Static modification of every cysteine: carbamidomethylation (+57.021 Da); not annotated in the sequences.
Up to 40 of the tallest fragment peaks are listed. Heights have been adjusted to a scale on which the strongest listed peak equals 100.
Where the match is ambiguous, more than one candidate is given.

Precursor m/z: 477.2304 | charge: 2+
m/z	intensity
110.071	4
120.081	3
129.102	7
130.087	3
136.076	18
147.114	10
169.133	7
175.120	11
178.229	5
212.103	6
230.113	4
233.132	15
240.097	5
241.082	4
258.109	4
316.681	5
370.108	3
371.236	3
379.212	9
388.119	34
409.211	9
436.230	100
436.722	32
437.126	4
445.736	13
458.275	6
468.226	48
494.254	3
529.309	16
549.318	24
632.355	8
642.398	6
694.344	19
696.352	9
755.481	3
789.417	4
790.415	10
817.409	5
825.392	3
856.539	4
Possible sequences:
* QEM(ox)IGGFR [0.99]
PTMs: oxidation on M3
Molecular formula: C40H64N12O13S
Precursor mass error: +2.7 ppm
Bond coverage: 6 of 7
Observed mass: 952.446 Da
Fragment assignments: {"y1": 175.120, "y3": 379.212, "y4": 436.230, "y5": 549.318, "y6": 696.352, "y7": 825.392, "b2": 258.109, "y6-CH4SO": 632.355, "b2-H2O": 240.097, "b2-NH3": 241.082, "b3-NH3": 388.119, "a2": 230.113, "p-H2O^2": 468.226, "F immonium": 120.081}

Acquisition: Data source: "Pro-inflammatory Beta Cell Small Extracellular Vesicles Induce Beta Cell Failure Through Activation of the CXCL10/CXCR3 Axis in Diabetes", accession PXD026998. Sample organism: Mus musculus. Sample details: strain: MIN6; material: small extracellular vesicles from beta cells. Proteins were cut into peptides with trypsin. Which instrument and fragmentation? Orbitrap Fusion Lumos and HCD.